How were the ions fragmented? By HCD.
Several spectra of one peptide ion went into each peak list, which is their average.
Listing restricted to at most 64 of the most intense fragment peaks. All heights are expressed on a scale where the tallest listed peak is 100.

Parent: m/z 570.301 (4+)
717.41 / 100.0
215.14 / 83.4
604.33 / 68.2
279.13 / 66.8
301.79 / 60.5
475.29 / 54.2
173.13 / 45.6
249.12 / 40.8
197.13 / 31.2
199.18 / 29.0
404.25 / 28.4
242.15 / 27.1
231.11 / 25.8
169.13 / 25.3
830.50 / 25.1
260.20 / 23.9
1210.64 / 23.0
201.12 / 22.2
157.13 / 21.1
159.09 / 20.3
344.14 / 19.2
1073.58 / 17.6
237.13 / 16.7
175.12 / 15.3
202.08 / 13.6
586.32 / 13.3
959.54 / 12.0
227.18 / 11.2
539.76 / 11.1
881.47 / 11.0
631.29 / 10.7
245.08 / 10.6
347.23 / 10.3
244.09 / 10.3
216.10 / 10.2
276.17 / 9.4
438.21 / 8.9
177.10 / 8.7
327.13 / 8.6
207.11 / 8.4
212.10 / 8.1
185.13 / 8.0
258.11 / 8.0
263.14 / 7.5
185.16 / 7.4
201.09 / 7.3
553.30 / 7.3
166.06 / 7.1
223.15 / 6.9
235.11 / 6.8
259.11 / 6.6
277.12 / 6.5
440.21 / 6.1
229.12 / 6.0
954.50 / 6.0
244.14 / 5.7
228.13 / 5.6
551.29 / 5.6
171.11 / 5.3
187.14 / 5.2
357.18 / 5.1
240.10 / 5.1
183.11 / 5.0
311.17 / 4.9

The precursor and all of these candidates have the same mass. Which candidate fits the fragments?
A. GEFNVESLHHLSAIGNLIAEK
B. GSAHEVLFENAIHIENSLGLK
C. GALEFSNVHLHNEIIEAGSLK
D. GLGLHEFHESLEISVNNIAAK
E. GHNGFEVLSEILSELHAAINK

Candidate C, GALEFSNVHLHNEIIEAGSLK. b and y ion matches: 0 for A, 2 for B, 12 for C, 3 for D and 0 for E.

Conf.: confident
Explained peaks:
| m/z | ion |
|---|---|
| 216.10 | AGS internal |
| 240.10 | EAG-18 internal |
| 242.15 | b3 |
| 258.11 | EAG internal |
| 260.20 | y2 |
| 347.23 | y3 |
| 357.18 | NEI internal |
| 404.25 | y4 |
| 438.21 | SNVH internal |
| 475.29 | y5 |
| 586.32 | y6-18 |
| 604.33 | y6 |
| 717.41 | y7 |
| 830.50 | y8 |
| 954.50 | y17^2+ |
| 959.54 | y9 |
| 1073.58 | y10 |
| 1210.64 | y11 |